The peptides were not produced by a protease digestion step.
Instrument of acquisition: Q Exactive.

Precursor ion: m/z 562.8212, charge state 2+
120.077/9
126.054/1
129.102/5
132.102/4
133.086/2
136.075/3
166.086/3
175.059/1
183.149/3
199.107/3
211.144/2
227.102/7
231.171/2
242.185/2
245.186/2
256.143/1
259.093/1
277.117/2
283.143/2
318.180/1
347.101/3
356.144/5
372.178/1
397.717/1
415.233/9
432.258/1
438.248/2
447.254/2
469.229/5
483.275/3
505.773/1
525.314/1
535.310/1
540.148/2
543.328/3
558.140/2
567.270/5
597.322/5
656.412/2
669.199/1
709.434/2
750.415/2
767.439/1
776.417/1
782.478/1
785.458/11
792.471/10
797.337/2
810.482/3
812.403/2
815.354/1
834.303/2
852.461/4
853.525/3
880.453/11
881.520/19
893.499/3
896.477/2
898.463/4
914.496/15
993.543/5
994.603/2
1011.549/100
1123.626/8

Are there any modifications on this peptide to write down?
Modifications to report: none.

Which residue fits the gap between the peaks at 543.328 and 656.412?
The match is leucine or isoleucine (L/I): gap 113.084, residue mass 113.084.

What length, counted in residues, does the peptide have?
Residues: 9.

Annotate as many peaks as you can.
132.102: y1 +L
318.180: y2 +W
415.233: y3 +P
543.328: y4 +K
656.412: y5 +L
785.458: y6 +E
914.496: y7 +E
1011.549: y8 +P
211.144: b2 +IP
469.229: b4 +EE
993.543: b8
525.314: y4-H2O
767.439: y6-H2O
183.149: a2
199.107: int. PE-CO
227.102: int. PE
242.185: int. LK
259.093: int. EE
356.144: int. PEE
372.178: int. EEL
597.322: int. PEELK

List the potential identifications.
IPEELKPWL [0.99]